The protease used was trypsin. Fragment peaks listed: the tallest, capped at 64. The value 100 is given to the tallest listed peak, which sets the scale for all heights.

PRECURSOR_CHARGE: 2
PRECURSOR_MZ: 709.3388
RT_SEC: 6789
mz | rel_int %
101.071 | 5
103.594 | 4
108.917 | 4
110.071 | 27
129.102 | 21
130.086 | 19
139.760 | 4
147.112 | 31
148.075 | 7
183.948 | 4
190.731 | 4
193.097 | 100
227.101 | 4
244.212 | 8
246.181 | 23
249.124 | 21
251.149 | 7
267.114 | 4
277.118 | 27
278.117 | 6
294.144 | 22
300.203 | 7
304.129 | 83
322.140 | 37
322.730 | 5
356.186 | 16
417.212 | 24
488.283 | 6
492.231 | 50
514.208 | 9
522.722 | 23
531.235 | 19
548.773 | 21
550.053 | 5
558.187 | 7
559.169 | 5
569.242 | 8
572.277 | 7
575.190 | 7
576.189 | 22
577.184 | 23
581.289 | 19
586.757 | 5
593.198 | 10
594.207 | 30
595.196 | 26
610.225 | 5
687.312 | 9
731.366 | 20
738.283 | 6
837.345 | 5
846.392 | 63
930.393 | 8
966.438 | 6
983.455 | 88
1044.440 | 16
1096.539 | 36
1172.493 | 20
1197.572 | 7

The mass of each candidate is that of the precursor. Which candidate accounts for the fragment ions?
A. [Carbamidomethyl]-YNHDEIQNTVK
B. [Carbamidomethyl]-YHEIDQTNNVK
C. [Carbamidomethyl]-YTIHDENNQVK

C

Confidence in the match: good, 90%
Fragment annotation:
y_1 +K	147.112
y_2 +V	246.181
y_4 +NQ	488.283
y_6 +EN	731.366
y_7 +D	846.392
y_8 +H	983.455
y_8++	492.231
y_9 +I	1096.539
y_9++	548.773
y_10 +T	1197.572
b_2 +[Carbamidomethyl]-YT	322.140
b_4 +IH	572.277
b_5 +D	687.312
b_7 +EN	930.393
b_8 +N	1044.440
b_8++	522.722
b_9 +Q	1172.493
b_9++	586.757
y_1-H2O	129.102
y_1-NH3	130.086
y_8-NH3	966.438
b_2-H2O	304.129
b_3-H2O	417.212
b_8-NH3++	514.208
a_1	193.097
a_2	294.144
int. IH	251.149
imm(Q)	101.071
imm(H)	110.071